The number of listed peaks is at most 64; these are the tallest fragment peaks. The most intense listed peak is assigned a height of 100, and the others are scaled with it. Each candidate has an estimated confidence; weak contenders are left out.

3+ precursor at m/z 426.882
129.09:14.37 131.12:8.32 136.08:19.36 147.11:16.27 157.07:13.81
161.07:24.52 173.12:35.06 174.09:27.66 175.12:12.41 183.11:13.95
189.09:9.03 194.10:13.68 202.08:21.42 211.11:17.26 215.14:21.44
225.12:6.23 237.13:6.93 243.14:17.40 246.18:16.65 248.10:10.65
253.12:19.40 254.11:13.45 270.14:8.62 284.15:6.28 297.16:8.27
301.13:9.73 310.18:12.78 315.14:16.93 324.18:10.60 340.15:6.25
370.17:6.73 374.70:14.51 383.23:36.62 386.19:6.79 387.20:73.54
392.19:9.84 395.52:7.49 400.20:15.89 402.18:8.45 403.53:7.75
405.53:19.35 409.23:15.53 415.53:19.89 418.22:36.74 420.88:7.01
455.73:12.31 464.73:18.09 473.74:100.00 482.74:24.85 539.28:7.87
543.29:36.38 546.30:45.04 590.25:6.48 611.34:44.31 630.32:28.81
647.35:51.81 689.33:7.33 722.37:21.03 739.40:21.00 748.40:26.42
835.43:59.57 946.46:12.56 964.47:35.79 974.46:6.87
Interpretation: NSLESTTYHVK
ID confidence: 99%
Lower-ranked matches: none
Formula: C55H87N15O20; Calculated mass: 1277.6252 Da; Bonds covered: 8 of 10; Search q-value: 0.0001; Order not shown by the fragments: N1-S2, Y8-H9
Annotated peaks:
| m/z | ion |
|---|---|
| 473.74 | y8-H2O(2+) |
| 835.43 | y7 |
| 647.35 | y5 |
| 546.30 | y4 |
| 418.22 | y7(2+) |
| 964.47 | y8 |
| 630.32 | y5-NH3 |
| 174.09 | a2 |
| 748.40 | y6 |
| 482.74 | y8(2+) |
| 215.14 | LE-CO internal |
| 202.08 | b2 |
| 136.08 | imm(Y) |
| 243.14 | LE internal |
| 246.18 | y2 |
| 147.11 | y1 |
| 374.70 | y6(2+) |
| 946.46 | y8-H2O |
| 324.18 | y5(2+) |
| 301.13 | YH internal |
| 189.09 | ST internal |
| 402.18 | TYH internal |
| 539.28 | y9(2+) |
| 420.88 | p-H2O(3+) |
| 237.13 | HV internal |
| 225.12 | LE-H2O internal |

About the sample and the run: Sample: Paramecium triaurelia. Experimental condition: strain: 51; material: whole cells; time: about 1.5 h before onset of autogamy; extract: anti-FLAG immunoprecipitation. Digestion of the proteins employed trypsin. Spectrometer: LTQ Orbitrap Elite.